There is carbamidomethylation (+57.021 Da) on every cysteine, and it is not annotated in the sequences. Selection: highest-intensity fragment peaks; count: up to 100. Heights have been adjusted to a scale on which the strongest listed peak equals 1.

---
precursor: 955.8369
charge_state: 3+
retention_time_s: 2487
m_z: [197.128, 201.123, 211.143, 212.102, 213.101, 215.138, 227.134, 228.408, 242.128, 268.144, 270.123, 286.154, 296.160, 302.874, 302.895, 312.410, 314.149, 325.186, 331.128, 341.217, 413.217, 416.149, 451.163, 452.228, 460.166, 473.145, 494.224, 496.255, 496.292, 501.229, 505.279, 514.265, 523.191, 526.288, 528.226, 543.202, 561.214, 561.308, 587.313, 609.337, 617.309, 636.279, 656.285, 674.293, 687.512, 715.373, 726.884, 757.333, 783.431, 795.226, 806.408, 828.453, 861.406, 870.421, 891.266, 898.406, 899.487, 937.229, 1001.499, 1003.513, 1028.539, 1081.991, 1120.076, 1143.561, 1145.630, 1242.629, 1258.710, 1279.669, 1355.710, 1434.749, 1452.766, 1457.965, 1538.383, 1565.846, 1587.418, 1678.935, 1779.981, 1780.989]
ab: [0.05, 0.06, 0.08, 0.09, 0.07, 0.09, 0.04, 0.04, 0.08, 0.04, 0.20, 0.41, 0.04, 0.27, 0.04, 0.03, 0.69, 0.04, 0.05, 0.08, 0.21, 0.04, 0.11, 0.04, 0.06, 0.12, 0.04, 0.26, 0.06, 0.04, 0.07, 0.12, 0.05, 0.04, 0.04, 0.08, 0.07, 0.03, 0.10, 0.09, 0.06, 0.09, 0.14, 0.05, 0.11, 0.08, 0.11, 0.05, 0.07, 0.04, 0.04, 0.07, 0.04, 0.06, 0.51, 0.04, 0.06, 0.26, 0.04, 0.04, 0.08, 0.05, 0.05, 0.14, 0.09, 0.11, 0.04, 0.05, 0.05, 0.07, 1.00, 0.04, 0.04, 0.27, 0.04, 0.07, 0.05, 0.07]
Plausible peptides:
1. (+26)-TWVTLSDEQTILPLVDEALQHTTTK, probable, 85%
Mods: an acetaldehyde adduct on the N-terminus
Calculated monoisotopic mass: 2864.4808 Da
Precursor mass error: +2.8 ppm
Matched intensity: 54%
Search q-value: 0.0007
Source protein: Laminin subunit alpha-2 (Lama2, Q60675)
Residues: 1180-1204
Taxon: Mus musculus
Observed mass: 2864.489 Da
Residues whose order the peaks leave open: T1-W2, S6-Q9, H21-K25
Fragment assignments: 587.31 [y(5)], 715.37 [y(6)], 828.45 [y(7)], 899.49 [y(8)], 1028.54 [y(9)], 1143.56 [y(10)], 1242.63 [y(11)], 1355.71 [y(12)], 1452.77 [y(13)], 726.88 [y(13)^2], 1565.85 [y(14)], 783.43 [y(14)^2], 1678.94 [y(15)], 1779.98 [y(16)], 1120.08 [y(20)^2], 314.15 [b(2)], 413.22 [b(3)], 514.27 [b(4)], 1434.75 [y(13)-H2O], 496.26 [b(4)-H2O], 609.34 [b(5)-H2O], 286.15 [a(2)], 197.13 [internal-TL-H2O], 201.12 [internal-VT], 211.14 [internal-LP], 215.14 [internal-TL], 460.17 [internal-SDEQ], 1780.99 [y(16) iso1]

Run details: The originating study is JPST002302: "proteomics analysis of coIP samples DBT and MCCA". Species sampled: Mus musculus. The sample: genotype: wild type; treatment: anti-MCCA antibody pull-down. Digestion: trypsin. Measured on Q Exactive (HCD).